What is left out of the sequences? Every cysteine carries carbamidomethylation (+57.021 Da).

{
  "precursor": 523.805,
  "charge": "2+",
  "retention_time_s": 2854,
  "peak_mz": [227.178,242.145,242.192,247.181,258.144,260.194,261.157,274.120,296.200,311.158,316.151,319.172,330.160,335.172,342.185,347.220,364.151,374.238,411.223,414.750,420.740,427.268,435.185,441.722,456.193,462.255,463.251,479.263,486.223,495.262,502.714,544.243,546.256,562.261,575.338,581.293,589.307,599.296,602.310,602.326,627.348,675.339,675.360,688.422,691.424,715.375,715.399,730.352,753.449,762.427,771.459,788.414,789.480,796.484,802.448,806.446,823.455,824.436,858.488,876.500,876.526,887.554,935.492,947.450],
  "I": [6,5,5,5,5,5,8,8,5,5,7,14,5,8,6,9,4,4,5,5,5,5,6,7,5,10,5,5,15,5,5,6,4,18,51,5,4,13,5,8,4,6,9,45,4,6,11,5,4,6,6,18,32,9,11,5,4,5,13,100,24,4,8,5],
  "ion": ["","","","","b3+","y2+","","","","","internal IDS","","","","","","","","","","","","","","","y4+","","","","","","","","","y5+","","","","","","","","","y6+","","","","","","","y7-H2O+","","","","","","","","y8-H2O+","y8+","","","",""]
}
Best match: AVSTLIDSLK (near certain, 99%)
Formula: C46H83N11O16
Bond coverage: 6 of 9
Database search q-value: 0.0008
From protein: Protein MON2 homolog (MON2, Q7Z3U7)
Protein positions: 1648-1657

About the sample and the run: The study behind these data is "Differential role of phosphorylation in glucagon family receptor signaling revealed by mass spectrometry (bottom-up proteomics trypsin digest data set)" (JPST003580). The analysed material came from Homo sapiens. Proteins were subjected to digestion with trypsin.